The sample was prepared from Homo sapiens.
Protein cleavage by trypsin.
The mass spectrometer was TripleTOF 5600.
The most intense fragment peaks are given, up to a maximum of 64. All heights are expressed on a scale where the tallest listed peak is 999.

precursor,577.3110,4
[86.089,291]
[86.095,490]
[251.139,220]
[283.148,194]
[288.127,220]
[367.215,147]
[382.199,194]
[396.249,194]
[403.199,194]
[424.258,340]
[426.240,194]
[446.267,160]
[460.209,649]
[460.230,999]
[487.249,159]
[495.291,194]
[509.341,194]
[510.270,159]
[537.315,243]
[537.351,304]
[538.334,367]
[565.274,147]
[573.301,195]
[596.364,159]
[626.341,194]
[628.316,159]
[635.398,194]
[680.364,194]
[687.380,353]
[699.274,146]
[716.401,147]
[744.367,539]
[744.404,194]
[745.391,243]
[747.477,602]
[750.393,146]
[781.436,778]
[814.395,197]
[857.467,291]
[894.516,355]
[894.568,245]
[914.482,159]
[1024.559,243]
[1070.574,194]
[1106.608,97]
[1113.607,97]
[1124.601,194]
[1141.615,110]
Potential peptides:
1. PVGGLLPLFSSPAGGVLGGGLGGGGGR (90%)
PTMs: none
Theoretical neutral mass: 2305.2543 Da
Bonds covered: 9 of 26
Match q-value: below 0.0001
Organism: Homo sapiens
Fragment matches: Imm-L/I at 86.10 | y5 at 403.20 | b5 at 424.26 | y6 at 460.23 | int(PAGGVL) at 495.29 | y7 at 573.30 | y10 at 744.37 | b8 at 747.48 | y11 at 857.47 | y14 at 1070.57 | y15-NH3 at 1124.60 | y15 at 1141.62